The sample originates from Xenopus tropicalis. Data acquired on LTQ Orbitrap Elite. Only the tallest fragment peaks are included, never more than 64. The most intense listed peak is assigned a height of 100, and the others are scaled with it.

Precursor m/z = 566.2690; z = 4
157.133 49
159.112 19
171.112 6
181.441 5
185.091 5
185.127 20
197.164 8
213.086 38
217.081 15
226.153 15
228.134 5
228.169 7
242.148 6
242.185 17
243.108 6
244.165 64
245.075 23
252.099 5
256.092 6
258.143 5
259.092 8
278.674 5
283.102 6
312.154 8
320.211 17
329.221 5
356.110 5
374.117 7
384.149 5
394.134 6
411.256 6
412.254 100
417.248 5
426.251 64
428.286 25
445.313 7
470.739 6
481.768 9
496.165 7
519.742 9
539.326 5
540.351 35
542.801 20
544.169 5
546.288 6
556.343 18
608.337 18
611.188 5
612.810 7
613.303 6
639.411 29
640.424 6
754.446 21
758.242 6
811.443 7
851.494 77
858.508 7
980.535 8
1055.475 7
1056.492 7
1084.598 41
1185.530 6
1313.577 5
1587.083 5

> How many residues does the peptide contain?
20 amino acid residues.

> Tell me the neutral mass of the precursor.
With 1.00728 as the proton mass, (m/z − 1.00728) × 4 = 2261.047 Da.

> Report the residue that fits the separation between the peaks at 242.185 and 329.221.
With a residue mass of 87.032, serine (S) matches the gap of 87.036.

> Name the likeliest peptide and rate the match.
- KLSVQAS[+79.9663]DEDEEPDVKPAPK: 99%

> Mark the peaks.
y4 412.254 | y8 851.494 | y8²⁺ 426.251 | y2 244.165 | int(PD) 213.086 | y5 540.351 | y6 639.411 | b4 428.286 | int(DE) 245.075 | y7 754.446 | b5 556.343 | int(PDVKPA) 608.337 | y6²⁺ 320.211 | b2 242.185 | int(DE-CO) 217.081 | y2-H2O 226.153 | y9-H2O²⁺ 481.768 | int(EE) 259.092 | int(PDV) 312.154 | y9 980.535 | int(VK) 228.169 | y11²⁺ 612.810 | int(EDE) 374.117 | b4-NH3 411.256 | y11²⁺ isotope 613.303 | y10-H2O²⁺ 546.288 | y6 isotope 640.424 | b9-H3PO4²⁺ 470.739 | b5²⁺ 278.674 | y8-H2O²⁺ 417.248 | b12-H3PO4 1313.577 | int(VQ) 228.134 | int(EDE-H2O) 356.110 | b3 329.221 | b5-NH3 539.326 | int(PD-CO) 185.091